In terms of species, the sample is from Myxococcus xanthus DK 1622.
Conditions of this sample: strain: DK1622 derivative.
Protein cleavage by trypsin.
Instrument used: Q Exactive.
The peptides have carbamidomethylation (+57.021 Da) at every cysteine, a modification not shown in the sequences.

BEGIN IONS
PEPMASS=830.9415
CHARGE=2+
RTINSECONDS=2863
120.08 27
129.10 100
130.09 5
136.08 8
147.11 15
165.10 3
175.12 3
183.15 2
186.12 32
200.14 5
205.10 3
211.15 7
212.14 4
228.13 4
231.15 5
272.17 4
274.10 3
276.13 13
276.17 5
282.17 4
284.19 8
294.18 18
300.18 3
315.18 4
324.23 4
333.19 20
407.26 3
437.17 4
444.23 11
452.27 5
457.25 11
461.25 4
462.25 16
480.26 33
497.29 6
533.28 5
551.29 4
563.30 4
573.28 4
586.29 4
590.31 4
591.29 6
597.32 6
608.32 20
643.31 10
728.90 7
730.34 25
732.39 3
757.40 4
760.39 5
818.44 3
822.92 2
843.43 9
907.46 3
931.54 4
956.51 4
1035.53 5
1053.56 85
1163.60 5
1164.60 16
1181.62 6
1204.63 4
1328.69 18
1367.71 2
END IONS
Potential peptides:
1. FGKFQPLISGEYFK (prob. 99%)
Formula: C82H117N17O20; Calculated monoisotopic mass: 1659.8661 Da; Cleavages seen: 13 of 13; Order not fixed by the main ion series: none
Peak assignments: 147.11 y1 | 294.18 y2 | 457.25 y3 | 586.29 y4 | 643.31 y5 | 730.34 y6 | 843.43 y7 | 956.51 y8 | 1053.56 y9 | 1181.62 y10 | 1328.69 y11 | 728.90 y12++ | 757.40 y13++ | 205.10 b2 | 333.19 b3 | 480.26 b4 | 608.32 b5 | 931.54 b8 | 1204.63 b11 | 1367.71 b12 | 129.10 y1-H2O | 130.09 y1-NH3 | 276.17 y2-H2O | 1163.60 y10-H2O | 1164.60 y10-NH3 | 315.18 b3-H2O | 462.25 b4-H2O | 590.31 b5-H2O | 591.29 b5-NH3 | 452.27 a4 | 183.15 int(PL-CO) | 186.12 int(GK) | 211.15 int(PL) | 274.10 int(SGE) | 276.13 int(FQ) | 324.23 int(PLI) | 437.17 int(SGEY) | 461.25 int(GKFQ) | 597.32 int(PLISGE) | 120.08 immonium F | 136.08 immonium Y